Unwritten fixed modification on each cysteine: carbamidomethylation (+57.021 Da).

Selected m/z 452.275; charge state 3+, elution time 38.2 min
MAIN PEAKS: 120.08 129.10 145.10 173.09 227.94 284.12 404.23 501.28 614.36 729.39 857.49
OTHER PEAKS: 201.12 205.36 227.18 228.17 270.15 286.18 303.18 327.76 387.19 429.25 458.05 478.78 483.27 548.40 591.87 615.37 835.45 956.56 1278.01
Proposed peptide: TALLVKDLPTGAR
Posterior probability: 99%
Other candidates: none in contention
Elemental formula: C60H107N17O18 | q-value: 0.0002 | Neutral mass: 1353.803 Da
Peak assignments:
- 303.18: y3
- 404.23: y4
- 501.28: y5
- 614.36: y6
- 729.39: y7
- 857.49: y8
- 429.25: y8++
- 956.56: y9
- 478.78: y9++
- 591.87: y11++
- 173.09: b2
- 286.18: b3
- 387.19: y4-NH3
- 483.27: y5-H2O
- 145.10: a2
- 227.18: LL internal
- 228.17: VK internal

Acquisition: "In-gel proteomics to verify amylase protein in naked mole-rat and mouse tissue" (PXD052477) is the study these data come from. The study's record names Mus musculus and Heterocephalus glaber. The digesting enzyme was trypsin. Instrument: Orbitrap Exploris 480 (fragmentation by HCD).